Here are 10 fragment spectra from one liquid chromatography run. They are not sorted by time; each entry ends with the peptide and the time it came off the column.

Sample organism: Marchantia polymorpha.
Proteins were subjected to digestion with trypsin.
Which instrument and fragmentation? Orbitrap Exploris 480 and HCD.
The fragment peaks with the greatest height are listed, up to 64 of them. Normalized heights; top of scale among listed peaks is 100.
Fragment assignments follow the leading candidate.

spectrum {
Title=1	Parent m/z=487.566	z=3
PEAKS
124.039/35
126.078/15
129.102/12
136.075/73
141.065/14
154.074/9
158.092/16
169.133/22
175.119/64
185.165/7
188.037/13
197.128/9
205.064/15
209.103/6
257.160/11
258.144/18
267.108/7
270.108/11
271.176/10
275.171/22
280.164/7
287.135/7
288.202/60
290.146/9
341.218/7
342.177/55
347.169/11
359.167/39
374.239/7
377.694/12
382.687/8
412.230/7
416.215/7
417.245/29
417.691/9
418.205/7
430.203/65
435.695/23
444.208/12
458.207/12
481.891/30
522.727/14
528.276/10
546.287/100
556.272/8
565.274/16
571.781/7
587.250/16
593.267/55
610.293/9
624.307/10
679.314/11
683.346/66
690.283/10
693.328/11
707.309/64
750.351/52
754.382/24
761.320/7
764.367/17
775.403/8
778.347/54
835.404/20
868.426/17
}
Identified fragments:
m/z 175.119: y1 +R
m/z 288.202: y2 +I
m/z 417.245: y3 +E
m/z 546.287: y4 +E
m/z 683.346: y5 +H
m/z 342.177: y5^2
m/z 754.382: y6 +A
m/z 377.694: y6^2
m/z 868.426: y7 +N
m/z 359.167: b3 +RSD
m/z 430.203: b4 +A
m/z 593.267: b5 +Y
m/z 707.309: b6 +N
m/z 778.347: b7 +A
m/z 458.207: b8^2 +H
m/z 522.727: b9^2 +E
m/z 587.250: b10^2 +E
m/z 158.092: y1-NH3
m/z 271.176: y2-NH3
m/z 528.276: y4-H2O
m/z 690.283: b6-NH3
m/z 761.320: b7-NH3
m/z 565.274: a5
m/z 679.314: a6
m/z 750.351: a7
m/z 481.891: precursor-NH3^3
m/z 209.103: internal AH
m/z 267.108: internal HE
m/z 136.075: imm. Y
Top hit: RSDAYNAHEEIR, secure
Elution time: 23.6 minutes

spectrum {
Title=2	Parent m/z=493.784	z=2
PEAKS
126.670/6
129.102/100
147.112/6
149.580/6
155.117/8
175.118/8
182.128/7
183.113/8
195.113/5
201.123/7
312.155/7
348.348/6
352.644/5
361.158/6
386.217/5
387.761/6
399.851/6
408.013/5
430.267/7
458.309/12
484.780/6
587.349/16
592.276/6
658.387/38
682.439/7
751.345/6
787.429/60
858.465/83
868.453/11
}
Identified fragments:
m/z 175.118: y1 +R
m/z 458.309: y4 +VAI
m/z 587.349: y5 +E
m/z 658.387: y6 +A
m/z 787.429: y7 +E
m/z 858.465: y8 +A
m/z 182.128: b2-H2O
m/z 183.113: b2-NH3
m/z 312.155: b3-NH3
m/z 484.780: precursor-H2O^2
Top hit: KAEAEVAIR, secure
Elution time: 24.0 minutes

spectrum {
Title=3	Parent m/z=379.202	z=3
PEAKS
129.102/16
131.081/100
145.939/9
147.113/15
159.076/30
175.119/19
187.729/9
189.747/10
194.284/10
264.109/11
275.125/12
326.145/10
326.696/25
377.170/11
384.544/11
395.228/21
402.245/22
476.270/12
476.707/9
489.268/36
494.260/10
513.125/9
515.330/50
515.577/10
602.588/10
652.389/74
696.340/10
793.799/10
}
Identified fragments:
m/z 175.119: y1 +R
m/z 402.245: y3 +QV
m/z 515.330: y4 +I
m/z 652.389: y5 +H
m/z 326.696: y5^2
m/z 395.228: y6^2 +H
m/z 489.268: y8^2 +ST
m/z 159.076: b2 +SA
m/z 131.081: a2
m/z 275.125: internal HH
m/z 326.145: internal STH
Top hit: SASTHHIQVR, secure
Elution time: 13.3 minutes

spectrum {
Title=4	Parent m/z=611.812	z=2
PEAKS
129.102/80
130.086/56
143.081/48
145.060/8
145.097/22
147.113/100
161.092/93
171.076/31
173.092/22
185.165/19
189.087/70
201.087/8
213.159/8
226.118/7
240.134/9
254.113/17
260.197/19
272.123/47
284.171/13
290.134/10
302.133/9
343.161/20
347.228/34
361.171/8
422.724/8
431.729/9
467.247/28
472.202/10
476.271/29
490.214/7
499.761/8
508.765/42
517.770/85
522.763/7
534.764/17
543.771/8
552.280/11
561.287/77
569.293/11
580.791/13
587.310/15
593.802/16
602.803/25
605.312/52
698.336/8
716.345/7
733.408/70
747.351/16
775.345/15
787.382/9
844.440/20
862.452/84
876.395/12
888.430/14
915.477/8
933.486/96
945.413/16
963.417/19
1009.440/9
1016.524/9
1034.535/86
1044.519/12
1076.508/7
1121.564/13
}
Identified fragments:
m/z 147.113: y1 +K
m/z 260.197: y2 +L
m/z 347.228: y3 +S
m/z 476.271: y4 +E
m/z 605.312: y5 +E
m/z 733.408: y6 +K
m/z 862.452: y7 +E
m/z 431.729: y7^2
m/z 933.486: y8 +A
m/z 467.247: y8^2
m/z 1034.535: y9 +T
m/z 517.770: y9^2
m/z 1121.564: y10 +S
m/z 561.287: y10^2
m/z 189.087: b2 +TS
m/z 290.134: b3 +T
m/z 361.171: b4 +A
m/z 490.214: b5 +E
m/z 747.351: b7 +KE
m/z 876.395: b8 +E
m/z 963.417: b9 +S
m/z 1076.508: b10 +L
m/z 129.102: y1-H2O
m/z 130.086: y1-NH3
m/z 844.440: y7-H2O
m/z 422.724: y7-H2O^2
m/z 915.477: y8-H2O
m/z 1016.524: y9-H2O
m/z 508.765: y9-H2O^2
m/z 552.280: y10-H2O^2
m/z 171.076: b2-H2O
m/z 272.123: b3-H2O
m/z 343.161: b4-H2O
m/z 472.202: b5-H2O
m/z 945.413: b9-H2O
m/z 161.092: a2
m/z 602.803: precursor-H2O^2
m/z 145.097: internal TA-CO
m/z 173.092: internal TA
m/z 201.087: internal AE
m/z 302.133: internal TAE
Top hit: TSTAEKEESLK, secure
Elution time: 17.0 minutes

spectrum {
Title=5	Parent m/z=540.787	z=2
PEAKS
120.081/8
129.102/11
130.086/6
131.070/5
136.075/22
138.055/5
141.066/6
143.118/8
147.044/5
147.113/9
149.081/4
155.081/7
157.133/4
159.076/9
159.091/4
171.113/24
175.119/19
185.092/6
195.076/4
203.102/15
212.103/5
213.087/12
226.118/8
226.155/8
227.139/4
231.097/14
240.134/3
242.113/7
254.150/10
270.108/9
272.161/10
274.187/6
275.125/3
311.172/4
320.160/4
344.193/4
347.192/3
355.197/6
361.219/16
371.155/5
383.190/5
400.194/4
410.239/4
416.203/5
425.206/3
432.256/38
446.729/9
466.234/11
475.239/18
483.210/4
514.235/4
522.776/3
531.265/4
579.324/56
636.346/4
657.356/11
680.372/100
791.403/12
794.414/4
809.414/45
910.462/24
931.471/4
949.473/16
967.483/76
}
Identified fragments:
m/z 175.119: y1 +R
m/z 274.187: y2 +V
m/z 361.219: y3 +S
m/z 432.256: y4 +A
m/z 579.324: y5 +F
m/z 680.372: y6 +T
m/z 809.414: y7 +E
m/z 910.462: y8 +T
m/z 967.483: y9 +G
m/z 171.113: b2 +LG
m/z 272.161: b3 +T
m/z 344.193: y3-NH3
m/z 791.403: y7-H2O
m/z 446.729: y8-H2O^2
m/z 949.473: y9-H2O
m/z 475.239: y9-H2O^2
m/z 254.150: b3-H2O
m/z 383.190: b4-H2O
m/z 143.118: a2
m/z 141.066: internal GT-H2O
m/z 159.076: internal GT
m/z 203.102: internal TE-CO
m/z 213.087: internal TE-H2O
m/z 231.097: internal TE
m/z 320.160: internal TFA
m/z 120.081: imm. F
Top hit: LGTETFASVR, secure
Elution time: 58.6 minutes

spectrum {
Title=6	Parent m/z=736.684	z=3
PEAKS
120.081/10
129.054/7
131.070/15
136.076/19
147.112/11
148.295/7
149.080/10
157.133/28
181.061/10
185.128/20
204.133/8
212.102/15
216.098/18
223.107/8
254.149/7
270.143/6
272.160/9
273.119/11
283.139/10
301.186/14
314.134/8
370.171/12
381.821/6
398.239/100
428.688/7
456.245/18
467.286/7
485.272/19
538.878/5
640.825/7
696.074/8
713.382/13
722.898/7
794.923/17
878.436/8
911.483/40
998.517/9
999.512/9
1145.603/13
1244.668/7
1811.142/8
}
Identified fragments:
m/z 147.112: y1 +K
m/z 204.133: y2 +G
m/z 301.186: y3 +P
m/z 398.239: y4 +P
m/z 485.272: y5 +S
m/z 713.382: y7 +DL
m/z 911.483: y9 +PT
m/z 456.245: y9^2
m/z 998.517: y10 +S
m/z 640.825: y13^2 +PNA
m/z 185.128: b2 +AL
m/z 272.160: b3 +S
m/z 254.149: b3-H2O
m/z 157.133: a2
m/z 212.102: internal PN
m/z 273.119: internal NAS
m/z 283.139: internal PNA
m/z 314.134: internal PTD
m/z 370.171: internal SPNA
m/z 120.081: imm. F
m/z 136.076: imm. Y
m/z 999.512: y10 13C
Top hit: ALSYDGFSSPNASPTDLSPPGK, secure
Elution time: 86.0 minutes

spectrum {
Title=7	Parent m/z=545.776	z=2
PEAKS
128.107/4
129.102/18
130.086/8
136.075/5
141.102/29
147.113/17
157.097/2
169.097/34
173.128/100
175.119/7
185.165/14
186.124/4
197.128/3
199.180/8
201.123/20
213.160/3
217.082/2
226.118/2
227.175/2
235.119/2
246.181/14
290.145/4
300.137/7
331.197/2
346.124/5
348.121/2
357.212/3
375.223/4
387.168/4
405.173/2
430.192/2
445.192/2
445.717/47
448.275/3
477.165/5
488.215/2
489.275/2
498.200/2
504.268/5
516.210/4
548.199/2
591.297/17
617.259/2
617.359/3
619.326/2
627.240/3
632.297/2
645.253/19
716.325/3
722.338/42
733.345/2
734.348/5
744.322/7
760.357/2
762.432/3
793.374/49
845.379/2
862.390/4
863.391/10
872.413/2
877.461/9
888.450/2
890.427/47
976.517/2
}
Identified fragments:
m/z 147.113: y1 +K
m/z 246.181: y2 +V
m/z 375.223: y3 +E
m/z 504.268: y4 +E
m/z 591.297: y5 +S
m/z 722.338: y6 +M
m/z 793.374: y7 +A
m/z 890.427: y8 +P
m/z 445.717: y8^2
m/z 201.123: b2 +TV
m/z 716.325: b7
m/z 129.102: y1-H2O
m/z 130.086: y1-NH3
m/z 357.212: y3-H2O
m/z 872.413: y8-H2O
m/z 173.128: a2
m/z 141.102: internal PA-CO
m/z 169.097: internal PA
m/z 197.128: internal VP
m/z 217.082: internal SE
m/z 300.137: internal PAM
m/z 346.124: internal SEE
m/z 348.121: internal MSE
m/z 387.168: internal PAMS
m/z 445.192: internal SEEV
m/z 477.165: internal MSEE
m/z 516.210: internal PAMSE
m/z 645.253: internal PAMSEE
Top hit: TVPAMSEEVK, secure
Elution time: 43.9 minutes

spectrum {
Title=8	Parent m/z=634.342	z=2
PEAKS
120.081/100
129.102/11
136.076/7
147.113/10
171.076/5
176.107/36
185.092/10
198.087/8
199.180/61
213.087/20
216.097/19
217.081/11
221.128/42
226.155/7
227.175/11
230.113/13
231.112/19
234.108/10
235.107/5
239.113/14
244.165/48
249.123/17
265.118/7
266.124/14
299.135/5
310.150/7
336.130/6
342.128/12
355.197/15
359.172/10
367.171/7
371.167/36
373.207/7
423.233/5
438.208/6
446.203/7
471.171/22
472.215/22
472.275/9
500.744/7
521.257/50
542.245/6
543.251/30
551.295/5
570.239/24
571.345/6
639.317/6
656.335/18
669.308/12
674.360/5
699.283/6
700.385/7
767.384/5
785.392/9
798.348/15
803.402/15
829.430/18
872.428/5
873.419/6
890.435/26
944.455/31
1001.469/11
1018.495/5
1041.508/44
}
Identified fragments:
m/z 147.113: y1 +K
m/z 244.165: y2 +P
m/z 373.207: y3 +E
m/z 472.275: y4 +V
m/z 571.345: y5 +V
m/z 700.385: y6 +E
m/z 829.430: y7 +E
m/z 944.455: y8 +D
m/z 1041.508: y9 +P
m/z 521.257: y9^2
m/z 227.175: b2 +II
m/z 129.102: y1-H2O
m/z 226.155: y2-H2O
m/z 355.197: y3-H2O
m/z 199.180: a2
m/z 342.128: internal PDE
m/z 471.171: internal PDEE
m/z 570.239: internal PDEEV
m/z 669.308: internal PDEEVV
Top hit: IIPDEEVVEPK, secure
Elution time: 61.2 minutes

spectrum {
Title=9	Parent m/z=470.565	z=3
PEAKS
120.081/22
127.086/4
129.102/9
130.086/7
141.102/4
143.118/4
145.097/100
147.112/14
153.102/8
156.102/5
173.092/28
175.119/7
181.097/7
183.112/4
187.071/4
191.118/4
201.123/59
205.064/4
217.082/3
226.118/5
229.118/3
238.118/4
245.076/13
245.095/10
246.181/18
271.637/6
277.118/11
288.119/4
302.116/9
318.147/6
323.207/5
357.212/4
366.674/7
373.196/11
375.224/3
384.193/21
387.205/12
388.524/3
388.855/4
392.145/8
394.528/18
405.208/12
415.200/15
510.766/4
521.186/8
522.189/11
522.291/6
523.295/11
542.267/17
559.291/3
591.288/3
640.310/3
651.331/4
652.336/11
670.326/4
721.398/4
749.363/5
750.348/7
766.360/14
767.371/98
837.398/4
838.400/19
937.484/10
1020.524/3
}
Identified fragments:
m/z 175.119: y1 +R
m/z 405.208: y3 +TE
m/z 542.267: y4 +H
m/z 271.637: y4^2
m/z 670.326: y5 +Q
m/z 767.371: y6 +P
m/z 384.193: y6^2
m/z 937.484: y8 +GI
m/z 591.288: y10^2 +PM(ox)
m/z 394.528: y10^3
m/z 229.118: b2 +DI
m/z 749.363: y6-H2O
m/z 750.348: y6-NH3
m/z 1020.524: y9-CH4SO
m/z 559.291: y10-CH4SO^2
m/z 201.123: a2
m/z 302.116: internal PM(ox)G
m/z 318.147: internal M(ox)GI
m/z 415.200: internal IPM(ox)G
m/z 640.310: internal PM(ox)GIPQ
Top hit: DIPM(ox)GIPQHTER, secure
Looks chimeric with: TADEFEVK [z=2] - y1 147.112, b2 173.092, y2 246.181, b3 288.119, y3 375.224, y4 522.291, y5 651.331, y6 766.360, y7 837.398
Elution time: 44.4 minutes

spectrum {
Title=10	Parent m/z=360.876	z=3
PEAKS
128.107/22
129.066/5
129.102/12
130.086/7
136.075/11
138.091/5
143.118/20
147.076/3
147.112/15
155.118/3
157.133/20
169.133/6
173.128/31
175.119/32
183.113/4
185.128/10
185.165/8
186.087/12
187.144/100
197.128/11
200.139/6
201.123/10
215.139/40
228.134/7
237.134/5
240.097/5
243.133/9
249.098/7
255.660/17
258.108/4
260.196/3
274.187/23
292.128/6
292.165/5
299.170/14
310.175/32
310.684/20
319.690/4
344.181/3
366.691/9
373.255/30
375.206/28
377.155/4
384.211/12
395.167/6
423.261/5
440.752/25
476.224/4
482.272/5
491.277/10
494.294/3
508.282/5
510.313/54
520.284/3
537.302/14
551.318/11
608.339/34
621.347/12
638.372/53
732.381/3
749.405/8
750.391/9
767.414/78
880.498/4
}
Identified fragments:
m/z 175.119: y1 +R
m/z 274.187: y2 +V
m/z 373.255: y3 +V
m/z 510.313: y4 +H
m/z 255.660: y4^2
m/z 638.372: y5 +Q
m/z 319.690: y5^2
m/z 767.414: y6 +E
m/z 384.211: y6^2
m/z 880.498: y7 +L
m/z 440.752: y7^2
m/z 491.277: y8^2 +T
m/z 201.123: b2 +VT
m/z 621.347: y5-NH3
m/z 749.405: y6-H2O
m/z 750.391: y6-NH3
m/z 375.206: y6-H2O^2
m/z 482.272: y8-H2O^2
m/z 183.113: b2-H2O
m/z 173.128: a2
m/z 187.144: internal TL-CO
m/z 197.128: internal TL-H2O
m/z 215.139: internal TL
m/z 237.134: internal HV
m/z 240.097: internal EQ-H2O
m/z 243.133: internal LE
m/z 258.108: internal EQ
m/z 344.181: internal TLE
m/z 377.155: internal EQH-H2O
m/z 395.167: internal EQH
Top hit: VTLEQHVVR, secure
Elution time: 35.8 minutes